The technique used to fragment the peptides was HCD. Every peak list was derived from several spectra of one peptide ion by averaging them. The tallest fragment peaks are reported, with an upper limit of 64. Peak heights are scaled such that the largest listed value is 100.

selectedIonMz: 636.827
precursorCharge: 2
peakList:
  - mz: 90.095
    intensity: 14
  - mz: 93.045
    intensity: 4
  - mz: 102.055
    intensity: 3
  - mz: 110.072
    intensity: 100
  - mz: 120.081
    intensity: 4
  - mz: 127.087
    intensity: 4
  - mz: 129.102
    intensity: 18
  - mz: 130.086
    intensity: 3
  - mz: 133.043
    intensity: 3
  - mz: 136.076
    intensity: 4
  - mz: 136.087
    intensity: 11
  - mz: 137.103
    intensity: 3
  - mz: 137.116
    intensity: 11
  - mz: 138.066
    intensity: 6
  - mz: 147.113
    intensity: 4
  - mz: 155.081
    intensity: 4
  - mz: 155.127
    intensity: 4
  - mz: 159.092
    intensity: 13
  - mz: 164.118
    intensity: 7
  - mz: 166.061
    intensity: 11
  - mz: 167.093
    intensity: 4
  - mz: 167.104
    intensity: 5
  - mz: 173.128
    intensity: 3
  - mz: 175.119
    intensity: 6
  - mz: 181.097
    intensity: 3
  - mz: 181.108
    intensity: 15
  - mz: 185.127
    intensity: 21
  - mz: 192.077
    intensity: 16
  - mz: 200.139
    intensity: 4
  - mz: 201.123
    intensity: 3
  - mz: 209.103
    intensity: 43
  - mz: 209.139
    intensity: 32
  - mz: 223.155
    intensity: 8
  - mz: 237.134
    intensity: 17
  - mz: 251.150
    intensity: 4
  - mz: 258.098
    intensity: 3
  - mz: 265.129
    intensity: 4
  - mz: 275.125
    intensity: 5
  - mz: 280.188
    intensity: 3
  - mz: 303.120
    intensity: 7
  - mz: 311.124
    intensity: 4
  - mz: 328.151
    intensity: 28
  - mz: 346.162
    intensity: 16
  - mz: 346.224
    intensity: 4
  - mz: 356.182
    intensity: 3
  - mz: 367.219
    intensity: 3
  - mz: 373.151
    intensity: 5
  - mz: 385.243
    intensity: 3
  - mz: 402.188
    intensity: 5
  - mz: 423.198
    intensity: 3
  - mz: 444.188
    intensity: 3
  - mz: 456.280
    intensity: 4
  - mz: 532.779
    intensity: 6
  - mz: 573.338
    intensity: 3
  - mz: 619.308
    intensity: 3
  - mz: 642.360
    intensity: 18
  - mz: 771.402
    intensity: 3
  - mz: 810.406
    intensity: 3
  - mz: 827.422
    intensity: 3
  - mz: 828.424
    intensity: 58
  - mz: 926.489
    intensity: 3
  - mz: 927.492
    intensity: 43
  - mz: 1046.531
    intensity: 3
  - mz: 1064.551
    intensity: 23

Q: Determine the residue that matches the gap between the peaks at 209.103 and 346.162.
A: The gap comes to 137.059. The residue that fits is histidine (H), residue mass 137.059.

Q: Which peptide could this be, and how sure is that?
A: AHHVGEWASLR(+10), probability 99%

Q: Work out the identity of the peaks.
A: 102.06 = immonium E, 110.07 = immonium H, 159.09 = immonium W, 173.13 = int SL-CO, 181.11 = a2, 185.13 = y1, 201.12 = int SL, 209.10 = b2, 209.14 = int HV-CO, 237.13 = int HV, 275.13 = int HH, 328.15 = b3-H2O, 346.16 = b3, 373.15 = int GEW, 385.24 = y3, 423.20 = int HVGE, 444.19 = int GEWA, 456.28 = y4, 532.78 = y9++, 642.36 = y5, 771.40 = y6, 810.41 = y7-H2O, 828.42 = y7, 927.49 = y8, 1046.53 = y9-H2O, 1064.55 = y9

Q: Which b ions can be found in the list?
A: b2 and b3.

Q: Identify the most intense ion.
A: It is immonium H at m/z 110.072: the immonium ion of histidine.